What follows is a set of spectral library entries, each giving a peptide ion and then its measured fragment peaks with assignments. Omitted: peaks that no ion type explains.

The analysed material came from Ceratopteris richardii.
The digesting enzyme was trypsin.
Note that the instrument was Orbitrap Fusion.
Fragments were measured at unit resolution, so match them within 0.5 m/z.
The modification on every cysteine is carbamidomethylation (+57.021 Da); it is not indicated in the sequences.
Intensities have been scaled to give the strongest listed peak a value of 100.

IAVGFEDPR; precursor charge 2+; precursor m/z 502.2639
492.78 (100) [prec-H2O++]
732.13 (82) [b7]
272.04 (79) [y2]
720.12 (46) [y6]
410.17 (35) [y7++]
733.08 (34) [b7 isotope]
487.99 (27) [b5]
819.16 (25) [y7]
721.13 (14) [y6 isotope]
820.17 (13) [y7 isotope]
516.00 (11) [y4]
Estimated probability: 95%

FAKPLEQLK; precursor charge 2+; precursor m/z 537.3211
527.87 (100) [prec-H2O++]
727.40 (68) [y6]
428.20 (41) [y7++]
728.47 (20) [y6 isotope]
517.20 (8) [y4]
630.46 (5) [y5]
Estimated probability: 95%

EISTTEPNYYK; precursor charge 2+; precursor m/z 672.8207
663.32 (100) [prec-H2O++]
684.13 (45) [y5]
643.09 (34) [b6-H2O]
1102.23 (31) [y9]
1015.23 (25) [y8]
813.29 (21) [y6]
685.15 (19) [y5 isotope]
473.14 (19) [y3]
Estimated probability: 98%

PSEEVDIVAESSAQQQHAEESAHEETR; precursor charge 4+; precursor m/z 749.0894
1062.81 (100) [y19++]
962.81 (86) [y17++]
919.41 (84) [y16++]
1027.44 (58) [y18++]
875.83 (55) [y15++]
657.16 (45) [b6]
648.21 (29) [y11++]
443.20 (23) [b4]
542.09 (23) [b5]
Estimated probability: 99%

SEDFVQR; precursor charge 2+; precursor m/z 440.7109
664.15 (100) [y5]
431.30 (98) [prec-H2O++]
479.06 (37) [b4]
549.15 (27) [y4]
217.07 (20) [b2]
665.21 (20) [y5 isotope]
331.97 (20) [b3]
402.17 (17) [y3]
189.03 (12) [a2]
550.09 (11) [y4 isotope]
480.03 (11) [b4 isotope]
303.11 (9) [y2]
578.04 (7) [b5]
175.11 (7) [y1]
Estimated probability: 98%

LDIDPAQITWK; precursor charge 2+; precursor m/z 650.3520
843.51 (100) [y7]
958.50 (50) [y8]
844.47 (49) [y7 isotope]
457.26 (41) [b4]
536.50 (27) [y9++]
1071.59 (24) [y9]
641.54 (22) [prec-H2O++]
959.49 (21) [y8 isotope]
422.38 (21) [y7++]
229.19 (13) [b2]
866.50 (13) [b8]
434.26 (13) [y3]
1072.55 (11) [y9 isotope]
753.41 (8) [b7]
1153.53 (7) [b10]
547.37 (7) [y4]
342.26 (6) [b3]
746.39 (6) [y6]
867.50 (5) [b8 isotope]
Estimated probability: 99%